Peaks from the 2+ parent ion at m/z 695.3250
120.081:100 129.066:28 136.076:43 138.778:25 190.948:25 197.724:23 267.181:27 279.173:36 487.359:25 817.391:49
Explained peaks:
  817.391 y8+
Rank 1: QSEEVEDGGGARR
How sure: 60%
Other possibilities: something unlisted, 40%
Precursor neutral mass: 1388.635 Da

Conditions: The sample was obtained from Mus musculus. Sample conditions: strain: A20; tumor type: B cell lymphoma; extract: membrane-enriched fraction. Digestion: trypsin. Mass spectrometer: Q Exactive. Fragmentation method: HCD.